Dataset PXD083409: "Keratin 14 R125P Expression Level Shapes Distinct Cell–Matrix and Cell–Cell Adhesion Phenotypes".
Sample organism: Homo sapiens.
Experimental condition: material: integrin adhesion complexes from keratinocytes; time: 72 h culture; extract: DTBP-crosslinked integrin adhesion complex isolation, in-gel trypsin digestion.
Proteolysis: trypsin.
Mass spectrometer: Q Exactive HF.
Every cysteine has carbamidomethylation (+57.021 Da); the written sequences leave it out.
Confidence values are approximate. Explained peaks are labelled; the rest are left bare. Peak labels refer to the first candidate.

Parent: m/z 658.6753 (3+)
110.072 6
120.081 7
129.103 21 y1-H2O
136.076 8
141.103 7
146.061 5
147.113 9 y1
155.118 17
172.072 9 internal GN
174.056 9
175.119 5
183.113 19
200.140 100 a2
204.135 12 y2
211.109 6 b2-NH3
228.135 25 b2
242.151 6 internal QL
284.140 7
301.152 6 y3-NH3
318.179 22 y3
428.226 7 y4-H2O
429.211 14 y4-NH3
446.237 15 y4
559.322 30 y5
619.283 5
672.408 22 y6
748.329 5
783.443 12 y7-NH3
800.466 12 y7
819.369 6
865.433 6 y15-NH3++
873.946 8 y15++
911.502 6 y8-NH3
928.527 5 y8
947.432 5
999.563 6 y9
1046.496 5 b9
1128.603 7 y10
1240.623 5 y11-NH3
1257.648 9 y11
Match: NLGNW(+3.99)KEEAQQLLQNGK - 0.85; something else - 0.15
Precursor mass error: +3.8 ppm
From protein: Laminin subunit gamma-2 (LAMC2, Q13753)
Position in protein: 898-914
Measured neutral mass: 1973.004 Da
Residues whose order the peaks leave open: N1-L2, G3-K6